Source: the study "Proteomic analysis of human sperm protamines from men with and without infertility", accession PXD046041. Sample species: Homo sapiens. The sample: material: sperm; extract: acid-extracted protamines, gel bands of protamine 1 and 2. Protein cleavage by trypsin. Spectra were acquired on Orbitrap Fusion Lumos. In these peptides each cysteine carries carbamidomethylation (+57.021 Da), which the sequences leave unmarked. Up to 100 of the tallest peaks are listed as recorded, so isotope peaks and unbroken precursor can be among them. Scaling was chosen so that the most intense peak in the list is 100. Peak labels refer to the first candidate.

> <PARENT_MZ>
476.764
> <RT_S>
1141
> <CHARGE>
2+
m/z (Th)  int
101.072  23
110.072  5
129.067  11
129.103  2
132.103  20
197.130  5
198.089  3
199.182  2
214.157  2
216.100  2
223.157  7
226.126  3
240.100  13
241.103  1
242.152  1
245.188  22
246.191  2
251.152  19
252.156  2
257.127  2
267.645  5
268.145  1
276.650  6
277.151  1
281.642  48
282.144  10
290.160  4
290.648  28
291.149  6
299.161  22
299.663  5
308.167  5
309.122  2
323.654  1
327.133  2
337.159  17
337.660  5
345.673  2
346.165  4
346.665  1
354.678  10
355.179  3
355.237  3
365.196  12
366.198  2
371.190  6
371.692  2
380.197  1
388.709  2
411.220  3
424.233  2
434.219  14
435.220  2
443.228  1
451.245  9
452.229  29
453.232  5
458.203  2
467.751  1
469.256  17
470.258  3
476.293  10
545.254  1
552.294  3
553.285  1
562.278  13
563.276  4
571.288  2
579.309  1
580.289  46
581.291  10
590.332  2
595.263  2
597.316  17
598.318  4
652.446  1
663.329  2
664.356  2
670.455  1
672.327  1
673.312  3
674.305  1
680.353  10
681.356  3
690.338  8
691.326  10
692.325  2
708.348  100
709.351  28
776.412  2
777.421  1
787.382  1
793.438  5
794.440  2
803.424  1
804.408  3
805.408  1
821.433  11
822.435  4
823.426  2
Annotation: y1 +L at 132.103, y2 +L at 245.188, b2 +HL at 251.152, b4 +GG at 365.196, b5 +S at 452.229, b6 +Q at 580.289, b6 2+ at 290.648, b7 +Q at 708.348, b7 2+ at 354.678, b8 +L at 821.433, b8 2+ at 411.220, y3-H2O at 355.237, b3-H2O at 290.160, b5-H2O at 434.219, b6-H2O at 562.278, b6-H2O 2+ at 281.642, b7-H2O at 690.338, b7-NH3 at 691.326, b7-H2O 2+ at 345.673, b7-NH3 2+ at 346.165, b8-H2O at 803.424, b8-NH3 at 804.408, a2 at 223.157, a5 at 424.233, a6 at 552.294, a7 at 680.353, a8 at 793.438, int. SQ-H2O at 198.089, int. QL-CO at 214.157, int. SQ at 216.100, int. QL at 242.152, int. QQ at 257.127, imm(Q) at 101.072, imm(H) at 110.072, y2 M+1 at 246.191, b2 M+1 at 252.156, b6-H2O 2+ M+1 at 282.144, b6 2+ M+1 at 291.149, b7-NH3 2+ M+1 at 346.665, b7 2+ M+1 at 355.179, b4 M+1 at 366.198, b5-H2O M+1 at 435.220, b5 M+1 at 453.232, b6-H2O M+1 at 563.276, b6 M+1 at 581.291, a7 M+1 at 681.356, b7-NH3 M+1 at 692.325, b7 M+1 at 709.351, a8 M+1 at 794.440, b8-NH3 M+1 at 805.408, b8 M+1 at 822.435
Putative peptide: HLGGSQQLL (confidence 99%)
Theoretical neutral mass: 951.5138 Da | Explained intensity: 73% | Observed mass: 951.513 Da